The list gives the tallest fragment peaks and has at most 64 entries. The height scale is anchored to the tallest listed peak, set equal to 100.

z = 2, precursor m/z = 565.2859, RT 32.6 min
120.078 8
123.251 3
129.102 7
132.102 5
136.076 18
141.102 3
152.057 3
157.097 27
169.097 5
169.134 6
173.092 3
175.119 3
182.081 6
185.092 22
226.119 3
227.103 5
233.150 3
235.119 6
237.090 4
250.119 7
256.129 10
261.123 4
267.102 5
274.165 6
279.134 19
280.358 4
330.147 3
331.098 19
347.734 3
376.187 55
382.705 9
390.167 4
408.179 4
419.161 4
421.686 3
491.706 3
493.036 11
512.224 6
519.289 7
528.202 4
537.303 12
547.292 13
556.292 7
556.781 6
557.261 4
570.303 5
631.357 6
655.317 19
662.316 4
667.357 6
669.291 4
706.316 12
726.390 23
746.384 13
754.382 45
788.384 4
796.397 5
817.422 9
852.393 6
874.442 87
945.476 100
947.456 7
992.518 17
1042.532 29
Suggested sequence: SPAGADRVPPY, probability 99%
Modifications: none
Chemical formula: C50H76N14O16
Error: +0.8 ppm
Matched intensity: 65%
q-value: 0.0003
Observed mass: 1128.557 Da
Identified fragments: 182.081 -> y1, 279.134 -> y2, 376.187 -> y3, 631.357 -> y5, 746.384 -> y6, 817.422 -> y7, 874.442 -> y8, 945.476 -> y9, 1042.532 -> y10, 185.092 -> b2, 256.129 -> b3, 655.317 -> b7, 754.382 -> b8, 261.123 -> y2-H2O, 157.097 -> a2, 726.390 -> a8, 141.102 -> int. PA-CO, 169.097 -> int. PA, 226.119 -> int. PAG, 136.076 -> immonium Y

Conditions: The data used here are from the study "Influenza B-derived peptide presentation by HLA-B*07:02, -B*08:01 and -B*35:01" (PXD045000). Organism of origin: Homo sapiens. Conditions of this sample: strain: C1R.B*35:01; material: B-lymphoblastoid cells; genotype: transfected with HLA-B*35:01; treatment: uninfected; extract: HLA class I peptides immunopurified with W6/32 antibody; fraction: pool 1. The peptides under study were measured in the absence of a protease digestion step. Acquired on Q Exactive.